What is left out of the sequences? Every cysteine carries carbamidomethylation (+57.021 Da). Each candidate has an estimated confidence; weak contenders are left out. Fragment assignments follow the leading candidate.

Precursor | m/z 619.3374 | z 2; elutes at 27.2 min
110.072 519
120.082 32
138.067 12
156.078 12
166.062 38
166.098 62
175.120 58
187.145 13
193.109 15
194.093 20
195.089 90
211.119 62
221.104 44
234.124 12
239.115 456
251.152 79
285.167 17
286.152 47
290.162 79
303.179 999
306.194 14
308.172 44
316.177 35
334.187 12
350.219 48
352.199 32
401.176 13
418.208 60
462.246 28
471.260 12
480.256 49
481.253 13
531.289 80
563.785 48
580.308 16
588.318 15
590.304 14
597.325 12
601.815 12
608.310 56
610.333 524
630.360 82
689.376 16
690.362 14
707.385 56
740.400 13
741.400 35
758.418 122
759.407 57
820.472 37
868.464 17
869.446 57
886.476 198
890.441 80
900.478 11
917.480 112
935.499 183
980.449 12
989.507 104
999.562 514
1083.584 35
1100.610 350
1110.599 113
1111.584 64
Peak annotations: 110.072 (immonium H), 175.120 (y1), 211.119 (a2), 221.104 (b2-H2O), 239.115 (b2), 285.167 (y2-H2O), 286.152 (y2-NH3), 303.179 (y2), 334.187 (b3-H2O), 352.199 (b3), 401.176 (y3-NH3), 418.208 (y3), 462.246 (b4-H2O), 471.260 (int TLQQ), 480.256 (b4), 531.289 (y4), 590.304 (b5-H2O), 610.333 (p-H2O++), 630.360 (y5), 689.376 (b6-H2O), 690.362 (b6-NH3), 707.385 (b6), 740.400 (y6-H2O), 758.418 (y6), 820.472 (b7), 868.464 (y7-H2O), 869.446 (y7-NH3), 886.476 (y7), 917.480 (b8-H2O), 935.499 (b8), 999.562 (y8), 1083.584 (y9-NH3), 1100.610 (y9)
Candidate sequences:
* HTLQQVLDQR (almost certain)
Modified residues: none | Chemical formula: C52H88N18O17 | Share of listed intensity explained: 79% | Species: Homo sapiens | Neutral mass: 1236.660 Da | Residues the ladder does not order: none

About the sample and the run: Material from Homo sapiens was analysed. Spectra were acquired by HCD fragmentation.